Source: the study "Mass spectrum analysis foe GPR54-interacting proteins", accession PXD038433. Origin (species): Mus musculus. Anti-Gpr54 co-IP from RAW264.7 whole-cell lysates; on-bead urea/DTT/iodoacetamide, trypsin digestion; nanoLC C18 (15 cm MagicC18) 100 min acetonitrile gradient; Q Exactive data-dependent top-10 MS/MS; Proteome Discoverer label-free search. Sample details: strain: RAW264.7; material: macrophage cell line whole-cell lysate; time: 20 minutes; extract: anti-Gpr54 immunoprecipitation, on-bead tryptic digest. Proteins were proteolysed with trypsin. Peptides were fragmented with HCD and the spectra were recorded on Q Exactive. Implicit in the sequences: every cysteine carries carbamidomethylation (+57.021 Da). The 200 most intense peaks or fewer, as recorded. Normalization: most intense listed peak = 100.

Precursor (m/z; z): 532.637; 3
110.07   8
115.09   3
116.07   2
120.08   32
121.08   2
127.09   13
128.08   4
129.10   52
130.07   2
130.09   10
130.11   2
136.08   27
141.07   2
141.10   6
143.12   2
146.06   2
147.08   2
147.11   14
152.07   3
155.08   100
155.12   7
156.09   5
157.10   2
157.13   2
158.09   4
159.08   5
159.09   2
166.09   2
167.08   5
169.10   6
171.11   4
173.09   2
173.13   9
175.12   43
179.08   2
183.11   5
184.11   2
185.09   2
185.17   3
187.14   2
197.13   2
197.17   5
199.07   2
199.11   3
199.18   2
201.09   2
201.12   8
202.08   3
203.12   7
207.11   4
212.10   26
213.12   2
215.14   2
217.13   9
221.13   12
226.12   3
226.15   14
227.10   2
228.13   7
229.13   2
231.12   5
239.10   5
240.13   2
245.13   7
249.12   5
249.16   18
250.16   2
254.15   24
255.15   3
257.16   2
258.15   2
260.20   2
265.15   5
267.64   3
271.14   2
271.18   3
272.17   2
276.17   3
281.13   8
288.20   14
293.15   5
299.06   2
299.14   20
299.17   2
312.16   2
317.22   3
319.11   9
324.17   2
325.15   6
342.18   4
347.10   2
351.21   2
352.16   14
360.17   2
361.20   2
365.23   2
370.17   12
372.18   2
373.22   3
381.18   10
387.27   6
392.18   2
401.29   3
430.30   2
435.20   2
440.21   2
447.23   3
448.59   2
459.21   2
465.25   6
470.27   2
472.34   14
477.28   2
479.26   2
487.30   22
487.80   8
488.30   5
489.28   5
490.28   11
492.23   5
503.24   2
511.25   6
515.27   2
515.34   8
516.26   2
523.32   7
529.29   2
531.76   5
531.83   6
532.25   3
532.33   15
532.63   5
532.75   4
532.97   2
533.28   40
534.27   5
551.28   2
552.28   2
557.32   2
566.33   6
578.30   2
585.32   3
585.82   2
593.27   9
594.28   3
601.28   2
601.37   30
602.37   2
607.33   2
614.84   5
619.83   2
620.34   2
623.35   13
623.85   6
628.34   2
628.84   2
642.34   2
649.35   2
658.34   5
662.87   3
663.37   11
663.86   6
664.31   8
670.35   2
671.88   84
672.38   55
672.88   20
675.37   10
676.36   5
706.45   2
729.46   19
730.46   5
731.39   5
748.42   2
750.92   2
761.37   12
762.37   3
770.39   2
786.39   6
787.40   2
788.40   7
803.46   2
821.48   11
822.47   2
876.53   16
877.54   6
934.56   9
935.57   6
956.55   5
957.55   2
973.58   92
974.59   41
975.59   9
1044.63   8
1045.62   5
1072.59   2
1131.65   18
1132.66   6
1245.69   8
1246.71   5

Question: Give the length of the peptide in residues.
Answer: It contains 15 residues.

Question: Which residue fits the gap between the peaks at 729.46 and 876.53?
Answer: The step is 147.07; phenylalanine (F) has residue mass 147.07 and matches it.

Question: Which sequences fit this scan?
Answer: PGVPNSAPFKEALLR (99%)

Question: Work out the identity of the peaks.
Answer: 120.08 [immonium F], 121.08 [immonium F M+1], 127.09 [a2], 129.10 [internal GV-28], 130.11 [internal GV-28 M+1], 141.07 [internal SA-18], 141.10 [internal AP-28], 155.08 [b2], 156.09 [b2 M+1], 157.10 [internal GV], 158.09 [y1-17], 159.08 [internal SA], 169.10 [internal AP], 173.09 [internal EA-28], 175.12 [y1], 184.11 [internal PN-28], 197.13 [internal VP], 201.09 [internal EA], 202.08 [internal NS], 212.10 [internal PN], 217.13 [internal PF-28], 226.15 [a3], 240.13 [internal KE-18], 245.13 [internal PF], 254.15 [b3], 258.15 [internal KE], 271.18 [y2-17], 276.17 [internal FK], 281.13 [internal PNS-18], 288.20 [y2], 299.14 [internal PNS], 351.21 [b4], 365.23 [y6(2+)], 370.17 [internal PNSA], 373.22 [internal PFK], 401.29 [y3], 447.23 [b5-18], 465.25 [b5], 487.30 [y8(2+)], 487.80 [y8(2+) M+1], 488.30 [y8(2+) M+2], 532.63 [prec(3+)], 532.97 [prec(3+) M+1], 534.27 [b6-18], 552.28 [b6], 557.32 [y10-18(2+)], 566.33 [y10(2+)], 601.37 [y5], 602.37 [y5 M+1], 614.84 [y11-17(2+)], 623.35 [y11(2+)], 623.85 [y11(2+) M+1], 662.87 [y12-18(2+)], 663.37 [y12-17(2+)], 663.86 [y12-17(2+) M+1], 671.88 [y12(2+)], 672.38 [y12(2+) M+1], 672.88 [y12(2+) M+2], 729.46 [y6], 876.53 [y7], 877.54 [y7 M+1], 956.55 [y8-17], 973.58 [y8], 974.59 [y8 M+1], 975.59 [y8 M+2], 1044.63 [y9], 1045.62 [y9 M+1], 1131.65 [y10], 1132.66 [y10 M+1], 1245.69 [y11]

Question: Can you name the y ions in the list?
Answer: y1, y2, y3, y5, y6, y7, y8, y9, y10, y11 and y12.

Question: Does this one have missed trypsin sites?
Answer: Count: 1. Location: after K10.